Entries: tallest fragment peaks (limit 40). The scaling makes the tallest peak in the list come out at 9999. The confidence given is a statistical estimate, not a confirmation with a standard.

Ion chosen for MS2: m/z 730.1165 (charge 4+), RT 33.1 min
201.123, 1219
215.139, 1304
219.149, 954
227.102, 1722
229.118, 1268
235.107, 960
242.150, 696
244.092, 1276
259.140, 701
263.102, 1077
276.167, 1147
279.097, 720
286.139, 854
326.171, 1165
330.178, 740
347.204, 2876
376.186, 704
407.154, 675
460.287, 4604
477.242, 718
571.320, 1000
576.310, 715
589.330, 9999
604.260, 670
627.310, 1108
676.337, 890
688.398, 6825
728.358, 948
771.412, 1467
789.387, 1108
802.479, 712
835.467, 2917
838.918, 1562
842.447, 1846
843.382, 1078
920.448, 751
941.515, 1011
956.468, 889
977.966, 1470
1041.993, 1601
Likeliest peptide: TPSPISHLKDQM(+15.99)PEVYDQFVEIATR (0.99)
Modifications: oxidation on M12; Calculated monoisotopic mass: 2916.4328 Da; Share of listed intensity explained: 76%
What each peak is: 276.167 y2, 347.204 y3, 460.287 y4, 589.330 y5, 688.398 y6, 835.467 y7, 286.139 b3, 676.337 b12^2, 789.387 b14^2, 838.918 b15^2, 920.448 b16^2, 977.966 b17^2, 1041.993 b18^2, 259.140 y2-17, 330.178 y3-17, 571.320 y5-18, 201.123 internal IS, 227.102 internal PE, 229.118 internal EV, 244.092 internal DQ, 279.097 internal YD, 326.171 internal PEV, 376.186 internal FVE, 407.154 internal YDQ, 604.260 internal PEVYD

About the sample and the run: Enzyme: trypsin. How were the spectra acquired? On Q Exactive, using HCD.